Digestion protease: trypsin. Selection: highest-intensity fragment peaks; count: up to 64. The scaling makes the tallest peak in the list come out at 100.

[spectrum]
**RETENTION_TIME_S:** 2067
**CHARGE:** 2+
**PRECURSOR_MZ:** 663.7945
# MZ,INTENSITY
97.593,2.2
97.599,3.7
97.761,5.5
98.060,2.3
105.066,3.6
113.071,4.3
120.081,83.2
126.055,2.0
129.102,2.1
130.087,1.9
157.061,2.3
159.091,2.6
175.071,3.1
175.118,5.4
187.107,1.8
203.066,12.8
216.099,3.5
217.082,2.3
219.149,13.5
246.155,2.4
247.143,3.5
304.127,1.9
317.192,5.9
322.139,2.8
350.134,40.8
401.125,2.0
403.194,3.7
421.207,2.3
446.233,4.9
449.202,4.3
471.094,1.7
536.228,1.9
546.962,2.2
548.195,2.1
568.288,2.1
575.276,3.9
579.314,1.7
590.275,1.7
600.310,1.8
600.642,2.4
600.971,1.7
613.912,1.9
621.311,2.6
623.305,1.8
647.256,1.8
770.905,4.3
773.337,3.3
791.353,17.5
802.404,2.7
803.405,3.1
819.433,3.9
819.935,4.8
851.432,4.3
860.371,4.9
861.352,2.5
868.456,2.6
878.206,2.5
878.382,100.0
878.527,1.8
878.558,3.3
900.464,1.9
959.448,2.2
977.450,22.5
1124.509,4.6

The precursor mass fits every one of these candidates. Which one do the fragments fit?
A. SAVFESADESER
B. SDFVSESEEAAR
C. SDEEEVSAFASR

Option B: SDFVSESEEAAR. Matching b and y ions: 1 for A, 13 for B and 3 for C.

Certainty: 99%
Fragment annotation:
m/z 878.382: y8
m/z 120.081: immonium F
m/z 350.134: b3
m/z 977.450: y9
m/z 791.353: y7
m/z 219.149: int. FV-CO
m/z 203.066: b2
m/z 317.192: y3
m/z 175.118: y1
m/z 860.371: y8-H2O
m/z 446.233: y4
m/z 1124.509: y10
m/z 449.202: b4
m/z 575.276: y5
m/z 247.143: int. FV
m/z 773.337: y7-H2O
m/z 175.071: a2
m/z 322.139: a3
m/z 861.352: y8-NH3
m/z 246.155: y2
m/z 421.207: a4
m/z 217.082: int. SE
m/z 959.448: y9-H2O
m/z 536.228: b5
m/z 187.107: int. VS